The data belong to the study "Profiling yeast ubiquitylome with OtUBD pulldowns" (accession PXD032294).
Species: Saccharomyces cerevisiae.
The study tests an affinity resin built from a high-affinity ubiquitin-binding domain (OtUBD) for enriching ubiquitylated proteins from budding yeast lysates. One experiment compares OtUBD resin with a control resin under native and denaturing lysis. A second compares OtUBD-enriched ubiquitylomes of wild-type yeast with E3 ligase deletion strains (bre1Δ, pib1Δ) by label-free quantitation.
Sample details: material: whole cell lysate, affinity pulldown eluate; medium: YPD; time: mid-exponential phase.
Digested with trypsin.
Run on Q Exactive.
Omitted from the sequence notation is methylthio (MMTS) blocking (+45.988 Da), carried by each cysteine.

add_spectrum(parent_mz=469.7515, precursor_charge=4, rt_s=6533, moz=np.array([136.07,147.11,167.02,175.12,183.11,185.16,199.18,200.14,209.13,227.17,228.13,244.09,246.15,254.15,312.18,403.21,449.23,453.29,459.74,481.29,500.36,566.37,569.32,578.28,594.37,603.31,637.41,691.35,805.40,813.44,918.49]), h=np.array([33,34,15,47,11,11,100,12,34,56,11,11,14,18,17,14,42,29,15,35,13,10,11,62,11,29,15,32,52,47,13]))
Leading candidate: LIVNEQNFLNIEHHR (confidence 99%)
Modifications: none
Monoisotopic mass: 1874.9751 Da
Mass error: +0.9 ppm
Residues whose order the peaks leave open: V3-E5, Q6-F8
Identified fragments:
175.12: y1
312.18: y2
449.23: y3
578.28: y4
691.35: y5
805.40: y6
403.21: y6 2+
918.49: y7
459.74: y7 2+
227.17: b2
569.32: b5
199.18: a2
200.14: internal LN-CO
228.13: internal LN
244.09: internal NE